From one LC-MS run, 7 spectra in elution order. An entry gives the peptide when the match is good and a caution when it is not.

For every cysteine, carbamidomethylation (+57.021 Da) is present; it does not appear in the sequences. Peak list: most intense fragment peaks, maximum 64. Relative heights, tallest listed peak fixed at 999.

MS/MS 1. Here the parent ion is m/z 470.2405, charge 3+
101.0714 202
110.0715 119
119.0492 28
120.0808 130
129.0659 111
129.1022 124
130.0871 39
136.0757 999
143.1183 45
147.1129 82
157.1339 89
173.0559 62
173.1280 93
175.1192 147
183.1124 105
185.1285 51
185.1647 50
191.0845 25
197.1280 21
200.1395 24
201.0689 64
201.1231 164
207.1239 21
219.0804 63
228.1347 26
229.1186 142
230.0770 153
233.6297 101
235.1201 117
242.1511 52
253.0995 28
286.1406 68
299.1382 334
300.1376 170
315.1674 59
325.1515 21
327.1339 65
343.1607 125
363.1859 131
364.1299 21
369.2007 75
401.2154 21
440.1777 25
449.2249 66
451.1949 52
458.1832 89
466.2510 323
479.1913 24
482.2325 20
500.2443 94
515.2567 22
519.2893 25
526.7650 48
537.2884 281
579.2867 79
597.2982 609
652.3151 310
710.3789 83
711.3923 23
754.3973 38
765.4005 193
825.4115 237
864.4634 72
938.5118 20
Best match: unassigned

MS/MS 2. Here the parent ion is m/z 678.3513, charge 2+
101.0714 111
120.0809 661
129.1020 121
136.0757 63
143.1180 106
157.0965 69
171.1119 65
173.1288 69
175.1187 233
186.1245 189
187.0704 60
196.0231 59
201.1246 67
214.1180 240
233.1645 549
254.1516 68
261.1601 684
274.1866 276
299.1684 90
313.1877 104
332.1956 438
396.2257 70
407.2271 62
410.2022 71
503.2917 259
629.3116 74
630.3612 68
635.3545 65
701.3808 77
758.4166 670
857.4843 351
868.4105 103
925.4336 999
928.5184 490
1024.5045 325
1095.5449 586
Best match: none found

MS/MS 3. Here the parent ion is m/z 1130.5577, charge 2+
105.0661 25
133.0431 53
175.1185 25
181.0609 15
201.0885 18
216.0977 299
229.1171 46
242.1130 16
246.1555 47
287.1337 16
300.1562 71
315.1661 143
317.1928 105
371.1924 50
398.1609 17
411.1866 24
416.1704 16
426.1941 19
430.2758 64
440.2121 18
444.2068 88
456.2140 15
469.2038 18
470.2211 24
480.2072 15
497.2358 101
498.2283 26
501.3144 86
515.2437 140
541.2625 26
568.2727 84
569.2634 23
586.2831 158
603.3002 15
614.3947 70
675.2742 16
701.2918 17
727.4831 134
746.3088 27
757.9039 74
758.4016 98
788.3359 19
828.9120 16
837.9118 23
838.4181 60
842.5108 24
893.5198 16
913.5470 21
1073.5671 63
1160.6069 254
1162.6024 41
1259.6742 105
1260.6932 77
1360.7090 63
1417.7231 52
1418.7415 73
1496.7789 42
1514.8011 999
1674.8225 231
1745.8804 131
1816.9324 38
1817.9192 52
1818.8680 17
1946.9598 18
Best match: no reliable match

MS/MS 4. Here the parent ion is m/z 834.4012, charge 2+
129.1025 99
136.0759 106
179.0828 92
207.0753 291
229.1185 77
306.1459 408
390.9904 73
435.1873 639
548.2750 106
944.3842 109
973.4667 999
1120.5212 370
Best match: (carb)-YVELFPSTPEEASR
Reliability: weak
Peak assignments: 973.4667 y9; 1120.5212 y10; 207.0753 b1; 306.1459 b2; 435.1873 b3; 548.2750 b4; 179.0828 a1; 229.1185 int(VE); 136.0759 immonium Y

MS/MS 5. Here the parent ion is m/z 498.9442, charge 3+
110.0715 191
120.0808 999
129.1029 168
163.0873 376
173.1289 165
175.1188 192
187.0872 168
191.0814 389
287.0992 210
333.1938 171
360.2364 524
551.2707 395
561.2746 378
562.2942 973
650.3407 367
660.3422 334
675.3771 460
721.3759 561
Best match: (carb)-WLHAVAVLSDGKR
Reliability: moderate
Peak assignments: 175.1188 y1; 360.2364 y3; 562.2942 y5; 675.3771 y6; 551.2707 b4; 650.3407 b5; 721.3759 b6; 110.0715 immonium H

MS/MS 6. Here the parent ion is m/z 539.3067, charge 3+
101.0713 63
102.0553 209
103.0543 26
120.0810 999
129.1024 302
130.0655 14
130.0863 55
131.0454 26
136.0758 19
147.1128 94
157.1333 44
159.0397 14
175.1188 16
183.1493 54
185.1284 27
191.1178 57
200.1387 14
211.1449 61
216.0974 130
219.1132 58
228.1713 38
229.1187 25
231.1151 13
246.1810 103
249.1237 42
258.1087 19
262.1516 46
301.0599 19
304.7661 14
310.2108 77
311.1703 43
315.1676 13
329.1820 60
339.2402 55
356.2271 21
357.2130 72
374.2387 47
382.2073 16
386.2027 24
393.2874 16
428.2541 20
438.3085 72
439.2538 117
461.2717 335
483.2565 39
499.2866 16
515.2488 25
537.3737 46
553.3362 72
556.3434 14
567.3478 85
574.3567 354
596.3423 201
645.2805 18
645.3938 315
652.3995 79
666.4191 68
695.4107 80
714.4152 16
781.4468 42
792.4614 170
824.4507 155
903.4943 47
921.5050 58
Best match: (carb)-DVKPIVEFALSQVK
Reliability: strong
Peak assignments: 147.1128 y1; 246.1810 y2; 374.2387 y3; 461.2717 y4; 574.3567 y5; 645.3938 y6; 792.4614 y7; 921.5050 y8; 159.0397 b1; 258.1087 b2; 386.2027 b3; 483.2565 b4; 596.3423 b5; 695.4107 b6; 824.4507 b7; 129.1024 y1-H2O; 130.0863 y1-NH3; 228.1713 y2-H2O; 356.2271 y3-H2O; 357.2130 y3-NH3; 556.3434 y5-H2O; 903.4943 y8-H2O; 131.0454 a1; 157.1333 int(AL-CO); 183.1493 int(PI-CO); 185.1284 int(AL); 191.1178 int(FA-CO); 211.1449 int(PI); 216.0974 int(SQ); 219.1132 int(FA); 229.1187 int(VE); 310.2108 int(PIV); 311.1703 int(LSQ-H2O); 315.1676 int(SQV); 329.1820 int(LSQ); 339.2402 int(KPI); 438.3085 int(VKPI); 439.2538 int(PIVE); 101.0713 immonium Q; 102.0553 immonium E; 120.0810 immonium F

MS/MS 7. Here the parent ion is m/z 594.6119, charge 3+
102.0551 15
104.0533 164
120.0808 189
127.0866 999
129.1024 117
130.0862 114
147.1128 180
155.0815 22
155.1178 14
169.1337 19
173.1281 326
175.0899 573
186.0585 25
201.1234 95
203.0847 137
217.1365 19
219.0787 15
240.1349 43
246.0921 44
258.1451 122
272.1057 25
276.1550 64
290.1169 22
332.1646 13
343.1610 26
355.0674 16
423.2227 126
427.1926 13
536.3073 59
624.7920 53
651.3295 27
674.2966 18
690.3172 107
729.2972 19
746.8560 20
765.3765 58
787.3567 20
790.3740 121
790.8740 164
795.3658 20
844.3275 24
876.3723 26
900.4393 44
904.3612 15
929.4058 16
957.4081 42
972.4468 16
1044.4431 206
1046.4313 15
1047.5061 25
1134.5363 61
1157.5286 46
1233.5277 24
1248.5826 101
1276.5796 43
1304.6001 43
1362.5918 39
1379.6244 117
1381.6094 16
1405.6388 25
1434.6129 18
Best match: AMSIMNSFINDIFEK with a sodium ion in place of a proton (+21.982 Da) (unlocalised)
Reliability: strong
Peak assignments: 147.1128 y1; 276.1550 y2; 423.2227 y3; 536.3073 y4; 787.3567 y6; 900.4393 y7; 1047.5061 y8; 1134.5363 y9; 1248.5826 y10; 624.7920 y10^2+; 1379.6244 y11; 690.3172 y11^2+; 746.8560 y12^2+; 790.3740 y13^2+; 203.0847 b2; 290.1169 b3; 129.1024 y1-H2O; 130.0862 y1-NH3; 258.1451 y2-H2O; 1362.5918 y11-NH3; 272.1057 b3-H2O; 175.0899 a2; 173.1281 int(SI-CO); 201.1234 int(SI); 219.0787 int(MS); 246.0921 int(MN); 332.1646 int(MSI); 102.0551 immonium E; 104.0533 immonium M; 120.0808 immonium F; 790.8740 y13^2+ 13C

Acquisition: Digestion was done with trypsin. The mass spectrometer was Q Exactive.